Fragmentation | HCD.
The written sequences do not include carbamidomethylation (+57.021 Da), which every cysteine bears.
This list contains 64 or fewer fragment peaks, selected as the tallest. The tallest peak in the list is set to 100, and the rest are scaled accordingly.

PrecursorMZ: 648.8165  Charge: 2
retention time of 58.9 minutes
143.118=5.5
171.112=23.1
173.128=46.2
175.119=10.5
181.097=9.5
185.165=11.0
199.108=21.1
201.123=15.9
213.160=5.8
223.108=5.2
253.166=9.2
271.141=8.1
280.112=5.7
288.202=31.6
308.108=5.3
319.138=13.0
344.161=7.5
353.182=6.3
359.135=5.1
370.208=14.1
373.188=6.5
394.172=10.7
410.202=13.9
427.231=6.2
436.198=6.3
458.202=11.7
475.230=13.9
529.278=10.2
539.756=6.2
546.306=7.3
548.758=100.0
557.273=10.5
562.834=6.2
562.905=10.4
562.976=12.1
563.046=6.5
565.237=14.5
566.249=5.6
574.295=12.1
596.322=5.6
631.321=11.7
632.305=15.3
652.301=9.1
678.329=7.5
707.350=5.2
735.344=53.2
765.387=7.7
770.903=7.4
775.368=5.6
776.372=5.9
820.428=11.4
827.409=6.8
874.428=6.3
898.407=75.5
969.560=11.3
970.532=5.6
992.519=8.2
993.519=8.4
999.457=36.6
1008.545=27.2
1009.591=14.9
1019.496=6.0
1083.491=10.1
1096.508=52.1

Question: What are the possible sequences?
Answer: SIPTYGLQ[+0.9840]CTR (99%)

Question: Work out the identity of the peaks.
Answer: [(143.118, "internal GL-CO"), (171.112, "internal GL"), (173.128, "a2"), (175.119, "y1"), (181.097, "internal PT-H2O"), (199.108, "internal PT"), (201.123, "b2"), (436.198, "y3"), (539.756, "y9-H2O 2+"), (548.758, "y9 2+"), (565.237, "y4"), (678.329, "y5"), (735.344, "y6"), (898.407, "y7"), (999.457, "y8"), (1096.508, "y9")]

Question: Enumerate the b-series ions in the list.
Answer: b2.

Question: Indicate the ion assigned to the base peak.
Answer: Identity of m/z 548.758: y9 2+ - the last 9 residues (PTYGLQCTR), charge 2+.

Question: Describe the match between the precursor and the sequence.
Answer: Computed m/z 648.8163, giving +0.4 ppm error.

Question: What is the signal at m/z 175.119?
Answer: For m/z 175.119, the assignment is y1: the last residue (R), charge 1+.